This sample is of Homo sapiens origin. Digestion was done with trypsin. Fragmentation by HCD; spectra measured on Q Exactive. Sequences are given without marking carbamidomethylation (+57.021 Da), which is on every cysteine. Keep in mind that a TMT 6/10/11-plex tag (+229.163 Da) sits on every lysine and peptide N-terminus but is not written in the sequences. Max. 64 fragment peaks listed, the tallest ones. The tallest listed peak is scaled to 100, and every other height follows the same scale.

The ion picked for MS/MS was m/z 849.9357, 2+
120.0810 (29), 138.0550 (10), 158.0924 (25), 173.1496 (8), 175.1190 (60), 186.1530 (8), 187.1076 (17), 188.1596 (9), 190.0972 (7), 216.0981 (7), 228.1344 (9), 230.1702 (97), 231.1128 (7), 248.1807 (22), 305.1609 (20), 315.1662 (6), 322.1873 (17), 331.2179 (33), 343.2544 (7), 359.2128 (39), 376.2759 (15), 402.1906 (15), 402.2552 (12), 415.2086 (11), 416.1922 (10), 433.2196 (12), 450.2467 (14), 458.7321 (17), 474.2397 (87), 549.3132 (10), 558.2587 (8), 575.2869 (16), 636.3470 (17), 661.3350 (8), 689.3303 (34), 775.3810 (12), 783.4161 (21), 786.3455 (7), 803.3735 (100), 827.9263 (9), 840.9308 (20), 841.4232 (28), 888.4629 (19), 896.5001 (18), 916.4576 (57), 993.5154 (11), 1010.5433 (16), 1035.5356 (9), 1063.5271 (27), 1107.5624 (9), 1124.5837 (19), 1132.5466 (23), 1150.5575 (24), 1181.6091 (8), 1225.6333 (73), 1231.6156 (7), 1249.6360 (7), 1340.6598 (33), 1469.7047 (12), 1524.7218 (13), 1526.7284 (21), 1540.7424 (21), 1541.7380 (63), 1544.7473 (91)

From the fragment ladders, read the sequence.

Precursor (2+) at m/z 849.9357: neutral mass 1697.857 Da.

y ladder as read from the C-terminus, with water plus a proton (19.018) as the base:
y1 175.1190: +156.1012 = R
y2 322.1873: +147.0683 = F
y3 450.2467: +128.0594 = Q
y4 549.3132: +99.0665 = V
y5 636.3470: +87.0338 = S
y6 783.4161: +147.0691 = F
y7 896.5001: +113.0840 = L/I
y8 1010.5433: +114.0432 = N
y9 1124.5837: +114.0404 = N
y10 1225.6333: +101.0496 = T
y11 1340.6598: +115.0265 = D
How far from the last y ion to MH+? 358.20 = E with the terminal +229.16

With a proton (1.007) as the starting point, the b ladder from the N-terminus reads:
b1 359.2128: +358.2055 = E with the terminal +229.16
b2 474.2397: +115.0269 = D
b3 575.2869: +101.0472 = T
b4 689.3303: +114.0434 = N
b5 803.3735: +114.0432 = N
b6 916.4576: +113.0841 = L/I
b7 1063.5271: +147.0695 = F
b8 1150.5575: +87.0304 = S
b9 1249.6360: +99.0785 = V
From the final b ion to the whole peptide (MH+ minus water): 431.22 = a gap, not read here

The sequence assigned to this spectrum is EDTNNLFSVQFR, and its computed mass is 1697.858 Da. The masses do not tell L from I, so that choice is not read from the ladders.

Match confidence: 99%
Peak identities: 175.12 = y1, 322.19 = y2, 450.25 = y3, 549.31 = y4, 636.35 = y5, 783.42 = y6, 896.50 = y7, 1010.54 = y8, 1124.58 = y9, 1225.63 = y10, 1340.66 = y11, 359.21 = b1, 474.24 = b2, 575.29 = b3, 689.33 = b4, 803.37 = b5, 916.46 = b6, 1063.53 = b7, 1150.56 = b8, 1249.64 = b9, 158.09 = y1-NH3, 305.16 = y2-NH3, 433.22 = y3-NH3, 993.52 = y8-NH3, 1107.56 = y9-NH3, 786.35 = b5-NH3, 1132.55 = b8-H2O, 1231.62 = b9-H2O, 331.22 = a1, 661.34 = a4, 775.38 = a5, 888.46 = a6, 1035.54 = a7, 840.93 = prec-H2O 2+, 841.42 = prec-NH3 2+, 187.11 = int SV, 216.10 = int TN, 228.13 = int NL, 315.17 = int SVQ, 120.08 = Imm-F, 230.17 = intact tag